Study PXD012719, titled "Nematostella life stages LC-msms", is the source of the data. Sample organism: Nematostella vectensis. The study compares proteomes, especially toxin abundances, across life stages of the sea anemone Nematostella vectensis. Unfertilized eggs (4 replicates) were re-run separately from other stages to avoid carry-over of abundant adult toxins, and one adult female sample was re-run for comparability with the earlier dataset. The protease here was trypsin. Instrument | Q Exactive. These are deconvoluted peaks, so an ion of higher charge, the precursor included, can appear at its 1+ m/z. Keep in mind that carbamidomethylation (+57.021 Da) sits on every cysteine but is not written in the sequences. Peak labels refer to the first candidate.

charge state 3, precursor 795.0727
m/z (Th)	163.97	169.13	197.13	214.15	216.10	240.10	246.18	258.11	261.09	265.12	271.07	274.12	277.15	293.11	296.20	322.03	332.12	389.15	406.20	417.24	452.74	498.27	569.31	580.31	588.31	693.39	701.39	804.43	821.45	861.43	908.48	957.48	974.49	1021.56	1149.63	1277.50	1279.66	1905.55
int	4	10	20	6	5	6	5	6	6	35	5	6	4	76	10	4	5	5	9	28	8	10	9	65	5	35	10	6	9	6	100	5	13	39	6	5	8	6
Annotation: 169.13: internal PV-CO, 197.13: internal PV, 216.10: internal SQ, 240.10: internal EQ-H2O, 246.18: y2, 258.11: internal EQ, 261.09: internal ME, 265.12: a2, 274.12: internal MAA, 277.15: internal IY, 293.11: b2, 296.20: internal PVV, 332.12: internal AME, 389.15: internal MEQ, 406.20: b3, 417.24: y4, 498.27: internal PVVMA, 569.31: internal PVVMAA, 580.31: y5, 693.39: y6, 701.39: b6, 804.43: y7-NH3, 821.45: y7, 908.48: y8, 974.49: b9, 1021.56: y9, 1149.63: y10
Possible sequences:
1. YELPVVMAAMEQLSQIYGNVK 99%
Mods: none | Protein match: Perilipin (NEMVEDRAFT_v1g237612, A7SZB9) | Species: Nematostella vectensis | Specificity: one end was not made by the enzyme | Order not fixed by the main ion series: Y1-E2, P4-V6, M7-A9, M10-E11, G18-N19, V20-K21